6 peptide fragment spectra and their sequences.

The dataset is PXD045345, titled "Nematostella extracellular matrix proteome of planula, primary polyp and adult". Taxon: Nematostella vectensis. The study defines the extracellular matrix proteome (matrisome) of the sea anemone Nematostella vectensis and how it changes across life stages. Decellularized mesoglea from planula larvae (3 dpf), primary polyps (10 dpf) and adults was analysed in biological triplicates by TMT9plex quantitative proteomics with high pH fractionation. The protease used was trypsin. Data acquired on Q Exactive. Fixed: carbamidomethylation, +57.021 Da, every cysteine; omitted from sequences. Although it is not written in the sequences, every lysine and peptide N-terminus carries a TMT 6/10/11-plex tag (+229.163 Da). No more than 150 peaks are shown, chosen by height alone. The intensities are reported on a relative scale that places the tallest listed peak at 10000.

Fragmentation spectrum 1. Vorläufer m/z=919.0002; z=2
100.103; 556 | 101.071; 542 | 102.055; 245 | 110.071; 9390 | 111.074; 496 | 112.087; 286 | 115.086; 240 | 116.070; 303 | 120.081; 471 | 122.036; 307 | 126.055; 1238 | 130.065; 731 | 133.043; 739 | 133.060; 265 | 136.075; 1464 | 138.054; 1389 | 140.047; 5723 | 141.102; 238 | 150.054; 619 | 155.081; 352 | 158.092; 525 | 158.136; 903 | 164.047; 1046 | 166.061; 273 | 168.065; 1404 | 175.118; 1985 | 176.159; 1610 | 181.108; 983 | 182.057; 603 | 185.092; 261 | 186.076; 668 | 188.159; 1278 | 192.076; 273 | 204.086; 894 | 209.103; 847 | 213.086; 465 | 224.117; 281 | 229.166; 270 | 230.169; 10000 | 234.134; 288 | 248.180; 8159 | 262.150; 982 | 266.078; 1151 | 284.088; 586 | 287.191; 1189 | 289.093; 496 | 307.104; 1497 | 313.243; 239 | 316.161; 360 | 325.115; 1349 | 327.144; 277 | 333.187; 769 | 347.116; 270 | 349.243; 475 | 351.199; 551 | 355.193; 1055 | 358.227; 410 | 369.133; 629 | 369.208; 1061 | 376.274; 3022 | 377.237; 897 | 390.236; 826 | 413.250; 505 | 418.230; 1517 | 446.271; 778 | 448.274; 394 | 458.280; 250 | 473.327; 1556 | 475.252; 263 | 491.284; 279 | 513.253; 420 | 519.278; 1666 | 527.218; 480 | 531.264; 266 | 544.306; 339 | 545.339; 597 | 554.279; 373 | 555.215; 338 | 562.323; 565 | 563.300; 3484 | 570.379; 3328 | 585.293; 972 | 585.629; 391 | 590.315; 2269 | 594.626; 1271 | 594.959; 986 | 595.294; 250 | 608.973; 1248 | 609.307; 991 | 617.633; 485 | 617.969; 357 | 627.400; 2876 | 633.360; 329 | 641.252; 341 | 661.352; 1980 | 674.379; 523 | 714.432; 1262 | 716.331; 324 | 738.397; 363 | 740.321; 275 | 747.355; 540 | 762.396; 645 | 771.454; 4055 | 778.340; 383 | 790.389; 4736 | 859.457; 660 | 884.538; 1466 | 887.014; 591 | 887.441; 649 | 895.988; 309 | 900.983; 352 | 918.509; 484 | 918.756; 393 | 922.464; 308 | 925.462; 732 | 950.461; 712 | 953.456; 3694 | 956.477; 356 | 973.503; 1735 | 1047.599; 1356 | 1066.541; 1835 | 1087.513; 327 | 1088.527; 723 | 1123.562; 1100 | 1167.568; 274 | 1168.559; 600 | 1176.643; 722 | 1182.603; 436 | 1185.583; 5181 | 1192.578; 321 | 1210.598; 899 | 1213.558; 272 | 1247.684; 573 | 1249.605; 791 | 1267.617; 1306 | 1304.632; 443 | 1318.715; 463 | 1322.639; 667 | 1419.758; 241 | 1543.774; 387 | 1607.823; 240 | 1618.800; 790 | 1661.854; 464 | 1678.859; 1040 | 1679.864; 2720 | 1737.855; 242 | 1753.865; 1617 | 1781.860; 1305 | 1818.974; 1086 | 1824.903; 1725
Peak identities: 376.27: y1 +K | 473.33: y2 +P | 570.38: y3 +P | 627.40: y4 +G | 714.43: y5 +S | 771.45: y6 +G | 884.54: y7 +I | 1047.60: y8 +Y | 1176.64: y9 +E | 1247.68: y10 +A | 1318.72: y11 +A | 1419.76: y12 +T | 287.19: b1 +G | 418.23: b2 +M | 519.28: b3 +T | 590.32: b4 +A | 661.35: b5 +A | 790.39: b6 +E | 953.46: b7 +Y | 1066.54: b8 +I | 1123.56: b9 +G | 1210.60: b10 +S | 1267.62: b11 +G | 1192.58: b10-H2O | 1249.61: b11-H2O | 390.24: a2 | 491.28: a3 | 562.32: a4 | 633.36: a5 | 762.40: a6 | 925.46: a7 | 1182.60: a10 | 102.06: immonium E | 136.08: immonium Y | 230.17: whole tag
First choice: GMTAAEYIGSGPPK
Est. probability: 99%
Lower-ranked matches: -
Error: +0.1 ppm | Matched intensity: 36%

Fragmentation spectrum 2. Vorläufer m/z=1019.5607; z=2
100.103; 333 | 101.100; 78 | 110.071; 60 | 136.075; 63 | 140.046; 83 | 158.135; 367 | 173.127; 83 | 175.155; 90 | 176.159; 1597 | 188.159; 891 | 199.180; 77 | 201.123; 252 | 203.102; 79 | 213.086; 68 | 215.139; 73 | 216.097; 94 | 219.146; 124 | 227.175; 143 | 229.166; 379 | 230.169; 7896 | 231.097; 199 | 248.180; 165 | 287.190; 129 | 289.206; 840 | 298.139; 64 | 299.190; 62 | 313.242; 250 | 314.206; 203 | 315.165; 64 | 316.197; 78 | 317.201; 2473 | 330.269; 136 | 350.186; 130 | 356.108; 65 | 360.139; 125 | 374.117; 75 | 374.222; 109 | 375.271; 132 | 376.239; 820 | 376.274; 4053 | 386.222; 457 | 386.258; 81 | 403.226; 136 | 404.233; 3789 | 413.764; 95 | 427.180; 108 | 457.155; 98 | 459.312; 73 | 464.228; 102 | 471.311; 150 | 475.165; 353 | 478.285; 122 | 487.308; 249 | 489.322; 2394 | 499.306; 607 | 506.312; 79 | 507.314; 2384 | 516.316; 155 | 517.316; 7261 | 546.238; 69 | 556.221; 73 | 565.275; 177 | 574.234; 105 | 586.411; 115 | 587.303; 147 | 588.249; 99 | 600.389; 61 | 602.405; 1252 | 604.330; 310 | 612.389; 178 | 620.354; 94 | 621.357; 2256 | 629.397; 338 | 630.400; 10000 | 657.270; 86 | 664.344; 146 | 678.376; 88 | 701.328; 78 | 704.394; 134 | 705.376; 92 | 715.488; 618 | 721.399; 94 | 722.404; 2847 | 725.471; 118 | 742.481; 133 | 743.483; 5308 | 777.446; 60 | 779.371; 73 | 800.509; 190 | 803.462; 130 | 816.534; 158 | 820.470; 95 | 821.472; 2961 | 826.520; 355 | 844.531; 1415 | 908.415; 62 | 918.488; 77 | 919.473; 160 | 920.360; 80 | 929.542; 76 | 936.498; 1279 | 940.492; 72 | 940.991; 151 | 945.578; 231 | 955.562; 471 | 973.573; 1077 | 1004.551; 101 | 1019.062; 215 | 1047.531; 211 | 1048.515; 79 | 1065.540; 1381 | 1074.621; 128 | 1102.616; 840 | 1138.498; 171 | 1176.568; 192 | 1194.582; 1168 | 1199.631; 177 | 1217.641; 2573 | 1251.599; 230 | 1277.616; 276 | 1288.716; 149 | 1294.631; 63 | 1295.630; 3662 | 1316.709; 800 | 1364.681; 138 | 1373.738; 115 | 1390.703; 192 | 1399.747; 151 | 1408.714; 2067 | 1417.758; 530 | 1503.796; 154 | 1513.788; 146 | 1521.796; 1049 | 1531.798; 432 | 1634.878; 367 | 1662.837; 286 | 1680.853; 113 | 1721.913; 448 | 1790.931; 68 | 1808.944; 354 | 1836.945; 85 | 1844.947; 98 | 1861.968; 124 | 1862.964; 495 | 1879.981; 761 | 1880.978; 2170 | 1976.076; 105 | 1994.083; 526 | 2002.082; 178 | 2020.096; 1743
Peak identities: 376.27: y1 +K | 507.31: y2 +M | 621.36: y3 +N | 722.40: y4 +T | 821.47: y5 +V | 936.50: y6 +D | 1065.54: y7 +E | 1194.58: y8 +E | 1295.63: y9 +T | 1408.71: y10 +I | 1521.80: y11 +L | 1634.88: y12 +L | 1721.91: y13 +S | 317.20: b1 +S | 404.23: b2 +S | 517.32: b3 +L | 630.40: b4 +L | 743.48: b5 +I | 844.53: b6 +T | 973.57: b7 +E | 1102.62: b8 +E | 1217.64: b9 +D | 1316.71: b10 +V | 1417.76: b11 +T | 1531.80: b12 +N | 1662.84: b13 +M | 604.33: y3-NH3 | 704.39: y4-H2O | 705.38: y4-NH3 | 803.46: y5-H2O | 918.49: y6-H2O | 919.47: y6-NH3 | 1047.53: y7-H2O | 1048.52: y7-NH3 | 1176.57: y8-H2O | 1277.62: y9-H2O | 1390.70: y10-H2O | 1503.80: y11-H2O | 386.22: b2-H2O | 499.31: b3-H2O | 612.39: b4-H2O | 725.47: b5-H2O | 826.52: b6-H2O | 955.56: b7-H2O | 1199.63: b9-H2O | 1399.75: b11-H2O | 1513.79: b12-H2O | 289.21: a1 | 376.24: a2 | 489.32: a3 | 602.41: a4 | 715.49: a5 | 816.53: a6 | 945.58: a7 | 1074.62: a8 | 1288.72: a10 | 173.13: int SL-CO | 199.18: int LL-CO | 201.12: int SL | 203.10: int TE-CO | 213.09: int TE-H2O | 215.14: int IT | 216.10: int TN | 227.18: int LL | 231.10: int TE | 314.21: int SLL | 315.17: int VTN | 356.11: int EED-H2O | 360.14: int TEE | 374.12: int EED | 475.17: int TEED | 230.17: whole tag
First choice: SSLLITEEDVTNMK
Est. probability: 99%
Lower-ranked matches: -
Error: -0.1 ppm | Matched intensity: 83%

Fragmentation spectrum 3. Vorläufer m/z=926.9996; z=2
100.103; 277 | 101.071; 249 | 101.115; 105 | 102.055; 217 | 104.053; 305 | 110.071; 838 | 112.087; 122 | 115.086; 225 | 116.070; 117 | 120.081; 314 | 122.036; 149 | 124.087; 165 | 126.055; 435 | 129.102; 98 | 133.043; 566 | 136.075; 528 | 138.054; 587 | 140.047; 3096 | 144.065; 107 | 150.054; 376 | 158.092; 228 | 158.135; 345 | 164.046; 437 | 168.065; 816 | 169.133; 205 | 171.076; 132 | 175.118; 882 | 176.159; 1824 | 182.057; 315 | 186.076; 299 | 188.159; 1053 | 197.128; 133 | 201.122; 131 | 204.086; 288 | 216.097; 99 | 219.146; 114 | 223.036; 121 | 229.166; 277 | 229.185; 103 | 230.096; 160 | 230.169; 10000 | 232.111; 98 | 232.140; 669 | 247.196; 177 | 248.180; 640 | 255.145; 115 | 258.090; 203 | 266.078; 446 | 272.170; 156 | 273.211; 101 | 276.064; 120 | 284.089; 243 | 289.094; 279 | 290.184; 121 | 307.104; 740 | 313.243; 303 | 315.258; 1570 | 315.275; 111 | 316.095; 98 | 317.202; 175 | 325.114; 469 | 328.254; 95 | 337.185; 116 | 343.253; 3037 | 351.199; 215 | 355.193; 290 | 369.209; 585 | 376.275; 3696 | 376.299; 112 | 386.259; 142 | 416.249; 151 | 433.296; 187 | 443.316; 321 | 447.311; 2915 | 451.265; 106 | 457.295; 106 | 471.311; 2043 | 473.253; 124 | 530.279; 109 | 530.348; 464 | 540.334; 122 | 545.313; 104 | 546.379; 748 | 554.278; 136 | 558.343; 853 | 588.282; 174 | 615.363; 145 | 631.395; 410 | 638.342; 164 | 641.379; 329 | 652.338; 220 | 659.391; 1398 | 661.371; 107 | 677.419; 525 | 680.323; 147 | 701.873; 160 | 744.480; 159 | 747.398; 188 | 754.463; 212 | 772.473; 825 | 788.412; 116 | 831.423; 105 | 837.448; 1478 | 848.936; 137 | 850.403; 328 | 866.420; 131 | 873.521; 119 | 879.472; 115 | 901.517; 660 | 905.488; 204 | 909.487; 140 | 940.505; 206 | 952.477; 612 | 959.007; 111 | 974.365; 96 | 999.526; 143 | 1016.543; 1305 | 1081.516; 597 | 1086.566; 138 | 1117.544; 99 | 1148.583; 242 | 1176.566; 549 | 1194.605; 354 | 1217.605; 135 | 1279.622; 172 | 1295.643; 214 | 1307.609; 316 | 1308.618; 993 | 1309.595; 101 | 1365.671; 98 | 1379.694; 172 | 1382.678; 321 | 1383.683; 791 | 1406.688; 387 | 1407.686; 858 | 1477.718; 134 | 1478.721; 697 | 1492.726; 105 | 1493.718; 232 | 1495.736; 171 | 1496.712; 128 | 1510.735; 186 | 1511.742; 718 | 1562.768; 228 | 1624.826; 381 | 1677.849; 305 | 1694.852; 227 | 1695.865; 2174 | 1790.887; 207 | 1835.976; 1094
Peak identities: 376.28: y1 +K | 447.31: y2 +A | 546.38: y3 +V | 677.42: y4 +M | 837.45: y5 +C | 952.48: y6 +D | 1081.52: y7 +E | 1194.61: y8 +I | 1295.64: y9 +T | 1382.68: y10 +S | 1510.74: y11 +Q | 343.25: b1 +L | 471.31: b2 +Q | 558.34: b3 +S | 659.39: b4 +T | 772.47: b5 +I | 901.52: b6 +E | 1016.54: b7 +D | 1176.57: b8 +C | 1307.61: b9 +M | 1406.69: b10 +V | 1477.72: b11 +A | 1492.73: y11-H2O | 1493.72: y11-NH3 | 540.33: b3-H2O | 641.38: b4-H2O | 754.46: b5-H2O | 315.26: a1 | 443.32: a2 | 530.35: a3 | 631.40: a4 | 744.48: a5 | 873.52: a6 | 1148.58: a8 | 1279.62: a9 | 101.07: immonium Q | 102.06: immonium E | 104.05: immonium M | 133.04: immonium C(cam) | 230.17: whole tag
First choice: LQSTIEDCMVAK
Est. probability: 99%
Lower-ranked matches: -
Error: +0.3 ppm | Matched intensity: 52%

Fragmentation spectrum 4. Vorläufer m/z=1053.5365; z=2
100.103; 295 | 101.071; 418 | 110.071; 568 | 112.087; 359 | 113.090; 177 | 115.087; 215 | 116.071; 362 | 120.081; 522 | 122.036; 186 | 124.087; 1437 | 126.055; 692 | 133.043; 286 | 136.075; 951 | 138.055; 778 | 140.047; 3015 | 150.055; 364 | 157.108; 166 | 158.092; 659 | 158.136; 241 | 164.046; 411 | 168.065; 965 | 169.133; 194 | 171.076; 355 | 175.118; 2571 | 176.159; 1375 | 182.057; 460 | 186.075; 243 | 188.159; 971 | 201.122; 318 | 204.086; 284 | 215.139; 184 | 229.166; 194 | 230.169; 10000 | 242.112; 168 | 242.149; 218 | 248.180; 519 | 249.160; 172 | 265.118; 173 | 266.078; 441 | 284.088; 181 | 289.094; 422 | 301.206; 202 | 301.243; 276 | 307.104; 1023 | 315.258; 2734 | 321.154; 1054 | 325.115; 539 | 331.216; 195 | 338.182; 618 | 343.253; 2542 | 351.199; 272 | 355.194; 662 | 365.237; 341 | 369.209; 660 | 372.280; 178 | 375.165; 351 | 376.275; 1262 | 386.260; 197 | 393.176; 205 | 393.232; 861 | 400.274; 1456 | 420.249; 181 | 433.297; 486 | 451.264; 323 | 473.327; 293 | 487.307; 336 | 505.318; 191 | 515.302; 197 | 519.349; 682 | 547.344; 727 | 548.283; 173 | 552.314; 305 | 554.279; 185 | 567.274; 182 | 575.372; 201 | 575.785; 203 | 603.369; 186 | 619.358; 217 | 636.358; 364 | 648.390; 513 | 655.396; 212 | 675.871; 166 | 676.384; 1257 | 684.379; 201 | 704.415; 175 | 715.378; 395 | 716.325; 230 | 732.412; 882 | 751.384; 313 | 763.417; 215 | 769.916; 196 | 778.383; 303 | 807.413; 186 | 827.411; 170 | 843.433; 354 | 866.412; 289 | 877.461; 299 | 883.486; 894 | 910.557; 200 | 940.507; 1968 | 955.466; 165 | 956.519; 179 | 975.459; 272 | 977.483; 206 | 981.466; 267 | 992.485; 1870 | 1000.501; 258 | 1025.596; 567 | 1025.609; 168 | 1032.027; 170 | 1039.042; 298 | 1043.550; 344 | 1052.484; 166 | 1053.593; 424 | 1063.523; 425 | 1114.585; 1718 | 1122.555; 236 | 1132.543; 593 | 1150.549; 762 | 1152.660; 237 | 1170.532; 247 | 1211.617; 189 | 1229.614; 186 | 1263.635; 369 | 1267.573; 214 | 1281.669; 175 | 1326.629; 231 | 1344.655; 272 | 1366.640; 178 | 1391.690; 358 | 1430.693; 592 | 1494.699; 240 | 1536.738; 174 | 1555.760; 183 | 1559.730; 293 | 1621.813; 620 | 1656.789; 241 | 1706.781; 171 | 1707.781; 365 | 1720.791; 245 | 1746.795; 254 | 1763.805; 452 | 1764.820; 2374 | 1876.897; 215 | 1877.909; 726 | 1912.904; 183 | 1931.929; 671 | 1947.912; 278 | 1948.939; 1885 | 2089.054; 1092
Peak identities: 175.12: y1 +R | 338.18: y2 +Y | 451.26: y3 +I | 552.31: y4 +T | 715.38: y5 +Y | 843.43: y6 +Q | 956.52: y7 +I | 1043.55: y8 +S | 1114.59: y9 +A | 1229.61: y10 +D | 1430.69: y12 +SN | 1559.73: y13 +E | 1706.78: y14 +F | 1763.81: y15 +G | 343.25: b1 +I | 400.27: b2 +G | 547.34: b3 +F | 676.38: b4 +E | 763.42: b5 +S | 877.46: b6 +N | 992.49: b7 +D | 1063.52: b8 +A | 1150.55: b9 +S | 1263.64: b10 +I | 1391.69: b11 +Q | 157.11: y1-H2O | 158.09: y1-NH3 | 321.15: y2-NH3 | 1326.63: y11-NH3 | 1746.80: y15-NH3 | 975.46: b7-NH3 | 1132.54: b9-H2O | 1536.74: b12-H2O | 315.26: a1 | 372.28: a2 | 519.35: a3 | 648.39: a4 | 1122.56: a9 | 375.17: int QYT-H2O | 393.18: int QYT | 101.07: immonium Q | 112.09: immonium R-NH3 | 120.08: immonium F | 136.08: immonium Y | 230.17: whole tag
First choice: IGFESNDASIQYTIYR
Est. probability: 99%
Lower-ranked matches: -
Error: -2.3 ppm | Matched intensity: 46%

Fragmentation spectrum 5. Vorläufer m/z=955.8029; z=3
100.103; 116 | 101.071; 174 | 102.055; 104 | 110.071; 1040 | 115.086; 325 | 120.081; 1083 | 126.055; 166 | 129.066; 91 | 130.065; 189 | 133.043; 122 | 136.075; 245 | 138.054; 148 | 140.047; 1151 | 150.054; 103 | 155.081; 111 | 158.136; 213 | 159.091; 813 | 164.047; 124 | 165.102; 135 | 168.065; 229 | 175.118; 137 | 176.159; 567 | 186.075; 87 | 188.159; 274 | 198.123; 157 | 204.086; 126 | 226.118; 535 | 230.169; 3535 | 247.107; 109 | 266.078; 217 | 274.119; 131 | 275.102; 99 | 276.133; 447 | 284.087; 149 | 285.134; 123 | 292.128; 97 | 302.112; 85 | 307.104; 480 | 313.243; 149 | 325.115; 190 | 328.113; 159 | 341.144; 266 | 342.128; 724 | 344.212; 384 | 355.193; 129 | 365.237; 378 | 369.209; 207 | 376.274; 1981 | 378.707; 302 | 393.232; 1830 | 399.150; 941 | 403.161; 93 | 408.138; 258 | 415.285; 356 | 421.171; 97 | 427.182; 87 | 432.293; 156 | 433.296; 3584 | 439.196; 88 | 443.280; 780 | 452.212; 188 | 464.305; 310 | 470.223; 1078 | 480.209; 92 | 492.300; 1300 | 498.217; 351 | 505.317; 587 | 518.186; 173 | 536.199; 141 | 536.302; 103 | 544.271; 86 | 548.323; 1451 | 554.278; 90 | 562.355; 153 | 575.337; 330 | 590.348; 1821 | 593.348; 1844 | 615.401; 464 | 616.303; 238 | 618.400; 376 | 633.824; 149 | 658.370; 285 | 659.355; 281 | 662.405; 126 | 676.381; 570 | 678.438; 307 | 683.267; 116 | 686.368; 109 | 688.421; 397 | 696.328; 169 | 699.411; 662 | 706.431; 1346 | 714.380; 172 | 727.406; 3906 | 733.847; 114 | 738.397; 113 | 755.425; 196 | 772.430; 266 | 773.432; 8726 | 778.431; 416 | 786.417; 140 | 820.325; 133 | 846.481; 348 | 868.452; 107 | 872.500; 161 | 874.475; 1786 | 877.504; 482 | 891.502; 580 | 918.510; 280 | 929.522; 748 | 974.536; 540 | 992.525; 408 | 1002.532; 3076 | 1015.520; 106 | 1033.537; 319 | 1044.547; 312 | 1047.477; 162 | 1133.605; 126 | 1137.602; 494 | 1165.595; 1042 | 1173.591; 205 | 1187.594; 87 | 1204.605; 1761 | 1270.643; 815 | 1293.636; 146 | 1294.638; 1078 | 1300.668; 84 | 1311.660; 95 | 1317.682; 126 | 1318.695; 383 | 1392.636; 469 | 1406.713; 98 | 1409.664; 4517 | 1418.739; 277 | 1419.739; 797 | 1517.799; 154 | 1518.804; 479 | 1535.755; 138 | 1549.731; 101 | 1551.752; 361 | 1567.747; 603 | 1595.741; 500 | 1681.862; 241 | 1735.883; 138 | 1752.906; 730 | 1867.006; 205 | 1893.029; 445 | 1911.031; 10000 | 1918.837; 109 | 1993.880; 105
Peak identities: 376.27: y1 +K | 433.30: y2 +G | 548.32: y3 +D | 676.38: y4 +Q | 773.43: y5 +P | 872.50: y6 +V | 929.52: y7 +G | 1044.55: y8 +D | 1173.59: y9 +E | 1270.64: y10 +P | 344.21: b1 +N | 443.28: b2 +V | 590.35: b3 +F | 727.41: b4 +H | 874.48: b5 +F | 1002.53: b6 +Q | 1165.60: b7 +Y | 1294.64: b8 +E | 1409.66: b9 +D | 1595.74: b10 +W | 1993.88: b14 | 658.37: y4-H2O | 659.36: y4-NH3 | 755.43: y5-H2O | 378.71: y5-NH3^2 | 1392.64: b9-NH3 | 696.33: b9-H2O^2 | 1918.84: b13-H2O | 415.29: a2 | 562.36: a3 | 699.41: a4 | 846.48: a5 | 974.54: a6 | 1137.60: a7 | 1567.75: a10 | 198.12: int PQ-CO | 226.12: int PQ | 274.12: int DW-CO | 276.13: int FQ | 285.13: int FH | 292.13: int QY | 302.11: int DW | 341.14: int PQD | 342.13: int PED | 399.15: int PEDG | 403.16: int QYE-H2O | 408.14: int YED | 421.17: int QYE | 439.20: int FQY | 498.22: int PEDGV | 536.20: int QYED | 101.07: immonium Q | 102.06: immonium E | 110.07: immonium H | 120.08: immonium F | 136.08: immonium Y | 159.09: immonium W | 230.17: whole tag
First choice: NVFHFQYEDWPEDGVPQDGK
Est. probability: 99%
Lower-ranked matches: -
Error: +2.0 ppm | Matched intensity: 58%

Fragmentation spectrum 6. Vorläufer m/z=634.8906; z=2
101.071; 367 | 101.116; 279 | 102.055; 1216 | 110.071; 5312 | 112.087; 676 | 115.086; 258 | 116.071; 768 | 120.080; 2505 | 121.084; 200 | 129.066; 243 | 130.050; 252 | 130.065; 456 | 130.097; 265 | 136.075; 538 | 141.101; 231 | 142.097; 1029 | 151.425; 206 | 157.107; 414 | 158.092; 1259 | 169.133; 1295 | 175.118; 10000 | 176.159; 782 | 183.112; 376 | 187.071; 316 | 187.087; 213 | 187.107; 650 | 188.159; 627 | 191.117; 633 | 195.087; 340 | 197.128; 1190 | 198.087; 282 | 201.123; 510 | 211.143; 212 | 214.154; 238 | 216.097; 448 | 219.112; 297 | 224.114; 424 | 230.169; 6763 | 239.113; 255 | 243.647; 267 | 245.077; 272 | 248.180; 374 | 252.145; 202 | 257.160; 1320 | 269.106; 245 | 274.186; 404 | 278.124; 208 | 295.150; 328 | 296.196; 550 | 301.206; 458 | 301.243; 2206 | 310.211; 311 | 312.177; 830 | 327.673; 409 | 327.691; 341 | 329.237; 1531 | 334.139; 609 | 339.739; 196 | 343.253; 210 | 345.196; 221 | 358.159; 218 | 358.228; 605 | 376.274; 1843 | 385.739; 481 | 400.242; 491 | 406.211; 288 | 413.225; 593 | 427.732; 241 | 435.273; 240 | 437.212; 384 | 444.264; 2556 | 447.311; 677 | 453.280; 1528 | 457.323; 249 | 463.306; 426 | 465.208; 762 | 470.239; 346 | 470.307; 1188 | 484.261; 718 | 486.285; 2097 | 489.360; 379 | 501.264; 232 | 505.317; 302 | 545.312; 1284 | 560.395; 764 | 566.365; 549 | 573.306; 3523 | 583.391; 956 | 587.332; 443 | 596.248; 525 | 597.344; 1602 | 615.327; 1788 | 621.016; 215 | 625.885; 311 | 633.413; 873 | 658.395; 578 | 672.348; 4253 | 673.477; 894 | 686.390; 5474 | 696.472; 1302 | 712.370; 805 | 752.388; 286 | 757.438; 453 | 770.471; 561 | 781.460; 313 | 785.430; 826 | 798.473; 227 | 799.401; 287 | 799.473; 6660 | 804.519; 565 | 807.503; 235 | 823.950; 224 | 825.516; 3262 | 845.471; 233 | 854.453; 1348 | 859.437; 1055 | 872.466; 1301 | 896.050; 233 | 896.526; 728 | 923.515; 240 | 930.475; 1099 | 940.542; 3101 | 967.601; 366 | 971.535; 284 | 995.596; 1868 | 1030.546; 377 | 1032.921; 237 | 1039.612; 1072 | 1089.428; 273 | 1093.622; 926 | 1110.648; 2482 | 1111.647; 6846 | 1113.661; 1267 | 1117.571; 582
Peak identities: 175.12: y1 +R | 274.19: y2 +V | 470.31: y4 +PV | 583.39: y5 +L | 696.47: y6 +I | 825.52: y7 +E | 940.54: y8 +D | 329.24: b1 +V | 444.26: b2 +D | 573.31: b3 +E | 686.39: b4 +I | 799.47: b5 +L | 896.53: b6 +P | 995.60: b7 +V | 157.11: y1-H2O | 158.09: y1-NH3 | 257.16: y2-NH3 | 453.28: y4-NH3 | 566.37: y5-NH3 | 807.50: y7-H2O | 923.52: y8-NH3 | 781.46: b5-H2O | 301.24: a1 | 545.31: a3 | 658.40: a4 | 967.60: a7 | 625.89: p-H2O^2 | 169.13: int PV-CO | 197.13: int PV | 211.14: int LP | 245.08: int DE | 296.20: int PVV | 310.21: int LPV | 358.16: int DEI | 102.06: immonium E | 112.09: immonium R-NH3 | 230.17: whole tag
First choice: VDEILPVVR
Est. probability: 99%
Lower-ranked matches: -
Error: -2.9 ppm | Matched intensity: 48%